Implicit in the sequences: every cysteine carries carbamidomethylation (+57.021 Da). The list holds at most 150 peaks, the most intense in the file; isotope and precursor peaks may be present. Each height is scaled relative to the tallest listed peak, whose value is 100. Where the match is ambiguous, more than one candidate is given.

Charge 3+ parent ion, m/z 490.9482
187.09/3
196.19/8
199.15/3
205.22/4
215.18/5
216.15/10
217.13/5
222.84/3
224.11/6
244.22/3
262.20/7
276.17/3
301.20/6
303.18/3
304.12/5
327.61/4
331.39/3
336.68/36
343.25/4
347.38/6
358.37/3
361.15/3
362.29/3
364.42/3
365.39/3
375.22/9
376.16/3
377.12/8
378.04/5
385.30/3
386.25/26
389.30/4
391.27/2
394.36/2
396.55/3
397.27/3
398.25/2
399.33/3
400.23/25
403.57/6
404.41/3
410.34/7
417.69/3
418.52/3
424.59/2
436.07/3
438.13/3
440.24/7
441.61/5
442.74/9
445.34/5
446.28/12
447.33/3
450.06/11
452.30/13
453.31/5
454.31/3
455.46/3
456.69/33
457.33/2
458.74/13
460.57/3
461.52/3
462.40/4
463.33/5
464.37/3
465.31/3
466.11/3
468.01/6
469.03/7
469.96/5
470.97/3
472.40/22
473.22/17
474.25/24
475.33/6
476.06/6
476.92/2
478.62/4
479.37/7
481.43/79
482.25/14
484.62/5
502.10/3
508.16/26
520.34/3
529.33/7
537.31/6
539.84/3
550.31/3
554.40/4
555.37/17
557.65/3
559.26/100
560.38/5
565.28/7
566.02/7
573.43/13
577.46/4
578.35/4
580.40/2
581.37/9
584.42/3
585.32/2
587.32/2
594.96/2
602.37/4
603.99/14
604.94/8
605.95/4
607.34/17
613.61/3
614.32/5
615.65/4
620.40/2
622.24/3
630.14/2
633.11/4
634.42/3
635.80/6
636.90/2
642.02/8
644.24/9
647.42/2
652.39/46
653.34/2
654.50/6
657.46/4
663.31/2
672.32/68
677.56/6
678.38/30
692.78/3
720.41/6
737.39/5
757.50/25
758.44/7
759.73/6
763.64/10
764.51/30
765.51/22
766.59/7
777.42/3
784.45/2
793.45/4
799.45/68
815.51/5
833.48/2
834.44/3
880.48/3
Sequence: KVIVDPFISNNPK (prob. 0.99)
Mods: none
Calculated mass: 1469.8242 Da
Bonds covered: 4 of 12
Protein match: UPF0173 metal-dependent hydrolase NWMN_1601 (NWMN_1601, A6QHP1)
Species: Staphylococcus aureus
Order taken from the database: K1-D5, S9-K13
Peaks accounted for:
336.68 → y6 2+
400.23 → b7 2+
456.69 → b8 2+
458.74 → y8 2+
555.37 → b5
559.26 → y5
560.38 → y5 13C
652.39 → b6
653.34 → b6 13C
672.32 → y6
799.45 → b7

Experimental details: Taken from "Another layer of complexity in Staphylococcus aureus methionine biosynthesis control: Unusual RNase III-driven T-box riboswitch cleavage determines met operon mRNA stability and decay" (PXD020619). Organism: Staphylococcus aureus subsp. aureus str. Newman. Sample conditions: strain: Newman; material: cells; medium: chemically defined medium without methionine; treatment: methionine addition after methionine deprivation; dose: 10 mM methionine; time: 240 min after methionine addition; method: Orbitrap Elite, label-free. Protein cleavage by trypsin. The experiment used CID for fragmentation. Fragment m/z values are accurate only to about 0.5.